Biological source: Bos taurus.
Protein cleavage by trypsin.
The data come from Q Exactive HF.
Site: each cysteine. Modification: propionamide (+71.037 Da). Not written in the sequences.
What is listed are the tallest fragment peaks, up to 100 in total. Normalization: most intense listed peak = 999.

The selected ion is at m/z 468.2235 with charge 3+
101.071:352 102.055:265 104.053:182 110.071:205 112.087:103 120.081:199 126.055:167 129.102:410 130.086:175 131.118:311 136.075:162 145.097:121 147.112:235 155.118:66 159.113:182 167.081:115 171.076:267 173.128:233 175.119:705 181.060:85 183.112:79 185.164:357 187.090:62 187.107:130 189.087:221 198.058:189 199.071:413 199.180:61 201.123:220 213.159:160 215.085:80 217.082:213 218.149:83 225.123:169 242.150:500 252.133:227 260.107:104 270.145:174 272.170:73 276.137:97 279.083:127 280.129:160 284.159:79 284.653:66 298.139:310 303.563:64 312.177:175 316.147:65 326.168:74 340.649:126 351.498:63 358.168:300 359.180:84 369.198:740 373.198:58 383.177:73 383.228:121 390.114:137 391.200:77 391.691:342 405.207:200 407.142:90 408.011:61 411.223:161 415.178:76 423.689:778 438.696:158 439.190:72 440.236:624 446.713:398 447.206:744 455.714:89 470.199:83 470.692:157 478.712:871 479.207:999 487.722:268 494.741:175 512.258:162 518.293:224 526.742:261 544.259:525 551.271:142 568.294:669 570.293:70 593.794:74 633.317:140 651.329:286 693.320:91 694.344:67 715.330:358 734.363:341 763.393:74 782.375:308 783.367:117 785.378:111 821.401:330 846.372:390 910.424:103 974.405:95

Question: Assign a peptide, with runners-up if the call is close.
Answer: ESVLQMM(ox)QAGHR, 99%

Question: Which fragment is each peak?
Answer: 175.119: y1 | 312.177: y2 | 369.198: y3 | 440.236: y4 | 568.294: y5 | 284.653: y5++ | 715.330: y6 | 358.168: y6++ | 846.372: y7 | 423.689: y7++ | 487.722: y8++ | 544.259: y9++ | 593.794: y10++ | 217.082: b2 | 316.147: b3 | 551.271: y5-NH3 | 276.137: y5-NH3++ | 651.329: y6-CH4SO | 326.168: y6-CH4SO++ | 782.375: y7-CH4SO | 391.691: y7-CH4SO++ | 415.178: y7-NH3++ | 910.424: y8-CH4SO | 479.207: y8-NH3++ | 512.258: y9-CH4SO++ | 199.071: b2-H2O | 298.139: b3-H2O | 411.223: b4-H2O | 102.055: a1 | 189.087: a2 | 159.113: int(SV-CO) | 185.164: int(VL-CO) | 187.107: int(SV) | 213.159: int(VL) | 242.150: int(LQ) | 260.107: int(QM) | 279.083: int(MM(ox)) | 407.142: int(QMM(ox)) | 101.071: Imm-Q | 104.053: Imm-M | 110.071: Imm-H | 112.087: Imm-R-NH3
Another precursor seems to contribute: LSTDITER (2+), giving 201.123: b2 | 405.207: y3 | 518.293: y4 | 633.317: y5 | 734.363: y6 | 821.401: y7